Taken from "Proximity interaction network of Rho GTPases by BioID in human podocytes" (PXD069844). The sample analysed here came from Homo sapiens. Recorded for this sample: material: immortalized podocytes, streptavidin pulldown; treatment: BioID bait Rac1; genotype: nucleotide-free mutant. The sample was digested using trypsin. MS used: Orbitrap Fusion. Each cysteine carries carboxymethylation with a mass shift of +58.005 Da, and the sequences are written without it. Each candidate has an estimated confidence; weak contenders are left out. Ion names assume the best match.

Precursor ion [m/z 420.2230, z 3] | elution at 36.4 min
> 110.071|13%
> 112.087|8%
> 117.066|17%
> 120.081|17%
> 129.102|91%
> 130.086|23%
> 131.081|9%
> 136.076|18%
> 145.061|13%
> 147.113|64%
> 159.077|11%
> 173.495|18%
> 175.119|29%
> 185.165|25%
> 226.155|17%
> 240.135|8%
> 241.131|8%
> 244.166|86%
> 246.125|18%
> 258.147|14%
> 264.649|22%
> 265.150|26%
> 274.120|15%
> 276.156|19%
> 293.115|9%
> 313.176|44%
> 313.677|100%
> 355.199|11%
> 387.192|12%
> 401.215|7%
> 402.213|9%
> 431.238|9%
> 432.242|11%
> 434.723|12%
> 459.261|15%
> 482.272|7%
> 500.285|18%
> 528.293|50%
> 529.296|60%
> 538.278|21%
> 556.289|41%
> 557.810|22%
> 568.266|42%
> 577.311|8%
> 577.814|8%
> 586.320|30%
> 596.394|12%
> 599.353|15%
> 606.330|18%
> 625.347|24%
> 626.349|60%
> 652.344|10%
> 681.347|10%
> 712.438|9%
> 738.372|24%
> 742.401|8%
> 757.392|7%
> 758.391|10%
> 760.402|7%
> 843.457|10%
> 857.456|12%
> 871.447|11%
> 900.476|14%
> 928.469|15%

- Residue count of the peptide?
  Number of residues: 12.

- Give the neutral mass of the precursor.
  1257.647 Da, obtained as 3 × (m/z − 1.00728).

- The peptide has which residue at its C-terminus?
  Residue: lysine (K).

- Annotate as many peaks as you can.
  y1 147.11; y2 244.17; y4 459.26; y5 606.33; y7 760.40; y8 857.46; y10²⁺ 557.81; y11²⁺ 586.32; b2 145.06; b4 402.21; b6 556.29; y1-H2O 129.10; y1-NH3 130.09; y2-H2O 226.16; y3-NH3 355.20; y7-H2O 742.40; y11-H2O²⁺ 577.31; y11-NH3²⁺ 577.81; b5-H2O²⁺ 241.13; b6-H2O 538.28; a2 117.07; a6 528.29; Imm-R-NH3 112.09; Imm-F 120.08

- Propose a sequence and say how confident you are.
  SGTRPGPFSQPK (99%)

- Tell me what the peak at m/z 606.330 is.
  The peak at m/z 606.330 is assigned to y5, which represents the last 5 residues (FSQPK), charge 1+.

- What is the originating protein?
  MICAL-like protein 1 (MICALL1, Q8N3F8), residues 227 to 238.

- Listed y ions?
  y1, y2, y4, y5, y7, y8, y10 and y11.